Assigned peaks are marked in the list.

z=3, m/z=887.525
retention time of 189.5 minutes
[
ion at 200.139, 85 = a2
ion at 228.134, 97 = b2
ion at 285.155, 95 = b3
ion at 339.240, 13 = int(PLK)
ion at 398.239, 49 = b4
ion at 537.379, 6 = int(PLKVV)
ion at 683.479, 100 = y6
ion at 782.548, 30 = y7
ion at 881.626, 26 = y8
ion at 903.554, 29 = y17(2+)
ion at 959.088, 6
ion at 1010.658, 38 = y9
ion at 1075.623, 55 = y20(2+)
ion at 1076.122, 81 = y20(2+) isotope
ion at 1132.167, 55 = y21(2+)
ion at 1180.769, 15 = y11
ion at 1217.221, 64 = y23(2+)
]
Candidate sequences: {"NLGLLSEQPVKTAEGLEVVPLKVVK": "good"}
PTMs: none | Theoretical neutral mass: 2659.5524 Da | Share of listed intensity explained: 99% | Bond coverage: 10 of 24 | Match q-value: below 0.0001 | Protein match: Saccharopine dehydrogenase (PP_2928, Q88IS1) | Position in protein: 274-298 | Neutral mass: 2659.553 Da | Residues the ladder does not order: N1-L2, S6-Q8, P9-E14, G15-L16, P20-K25

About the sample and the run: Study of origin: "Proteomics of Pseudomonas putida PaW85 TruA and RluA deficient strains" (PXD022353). This sample is of Pseudomonas putida KT2440 origin. Sample details: strain: PaW85 (KT2440 isogenic); material: whole cells; genotype: wild type; medium: M9 glucose + casamino acids; time: mid-log phase. Proteins were subjected to digestion with trypsin. Data were collected on LTQ Orbitrap XL.